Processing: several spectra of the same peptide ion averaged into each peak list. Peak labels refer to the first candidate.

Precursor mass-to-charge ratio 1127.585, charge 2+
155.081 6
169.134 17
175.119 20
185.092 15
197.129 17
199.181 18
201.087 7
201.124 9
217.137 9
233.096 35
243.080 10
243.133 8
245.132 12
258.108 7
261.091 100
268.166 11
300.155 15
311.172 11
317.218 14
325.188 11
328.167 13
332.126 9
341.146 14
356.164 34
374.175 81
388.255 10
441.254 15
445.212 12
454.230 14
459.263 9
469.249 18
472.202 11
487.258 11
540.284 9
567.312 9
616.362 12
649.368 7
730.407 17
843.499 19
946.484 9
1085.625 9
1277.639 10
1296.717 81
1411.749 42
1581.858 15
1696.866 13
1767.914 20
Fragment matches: {"y3": 317.218, "y4": 388.255, "y6": 616.362, "y7": 730.407, "y8": 843.499, "y10": 1085.625, "y12": 1296.717, "y13": 1411.749, "y15": 1581.858, "y16": 1696.866, "y17": 1767.914, "b2": 261.091, "b3": 374.175, "b4": 487.258, "b2-H2O": 243.080, "b3-H2O": 356.164, "b4-H2O": 469.249, "b5-H2O": 540.284, "a2": 233.096, "a4": 459.263, "int(ML-CO)": 217.137, "int(EL)": 243.133, "int(ML)": 245.132, "int(IAD)": 300.155, "int(PNE)": 341.146, "int(PNEL)": 454.230, "int(PNELL)": 567.312}
Peptide candidates:
1. EMLIADGIDPNELLNS[+27.9949]LAAVK (prob. 99%)
Chemical formula: C98H164N24O34S
Monoisotopic mass: 2253.1562 Da
Share of listed intensity explained: 73%
Protein match: DNA-binding protein H-NS (hns, P0ACF8)
Order taken from the database: E1-M2, G7-I8, P10-N11, E12-L13, S16-L17, A19-K21

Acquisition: organism=Escherichia coli. Tandem mass spectra were obtained by HCD.